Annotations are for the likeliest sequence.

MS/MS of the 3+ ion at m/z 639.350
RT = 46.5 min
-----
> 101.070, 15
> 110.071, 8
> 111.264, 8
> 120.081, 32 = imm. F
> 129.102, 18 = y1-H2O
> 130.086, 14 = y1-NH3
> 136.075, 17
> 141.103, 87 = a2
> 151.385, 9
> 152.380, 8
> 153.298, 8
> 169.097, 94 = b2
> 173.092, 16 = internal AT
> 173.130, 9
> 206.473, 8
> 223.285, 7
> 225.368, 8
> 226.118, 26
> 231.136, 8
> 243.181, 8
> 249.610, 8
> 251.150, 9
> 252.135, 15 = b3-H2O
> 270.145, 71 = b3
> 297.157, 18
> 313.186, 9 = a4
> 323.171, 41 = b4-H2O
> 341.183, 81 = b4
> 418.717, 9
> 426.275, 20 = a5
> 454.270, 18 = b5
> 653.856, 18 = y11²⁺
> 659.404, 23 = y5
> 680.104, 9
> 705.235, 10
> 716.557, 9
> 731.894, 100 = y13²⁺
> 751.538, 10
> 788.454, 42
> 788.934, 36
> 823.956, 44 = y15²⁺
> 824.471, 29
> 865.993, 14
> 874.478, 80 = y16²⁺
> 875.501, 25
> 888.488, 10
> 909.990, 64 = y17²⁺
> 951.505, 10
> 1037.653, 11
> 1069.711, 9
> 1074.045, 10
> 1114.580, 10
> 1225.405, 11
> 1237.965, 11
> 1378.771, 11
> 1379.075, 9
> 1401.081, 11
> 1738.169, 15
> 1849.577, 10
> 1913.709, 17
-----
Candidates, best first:
  PATAIGVIGNFTDAERRK, 90%
Calculated mass: 1915.0276 Da; Intensity explained: 61%; Backbone bonds with an ion: 7 of 17; Protein: Kinesin-1 heavy chain (KIF5B, P33176); Protein positions: 403-420; Protein's organism: Homo sapiens; Observed mass: 1915.028 Da; Stretches of unproven order: G6-V7, I8-D13, A14-K18

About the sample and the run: Sample origin: Homo sapiens. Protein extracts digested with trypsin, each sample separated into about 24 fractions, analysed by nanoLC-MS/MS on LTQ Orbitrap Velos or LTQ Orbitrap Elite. Proteins were cut into peptides with trypsin. For these spectra the fragmentation method was HCD.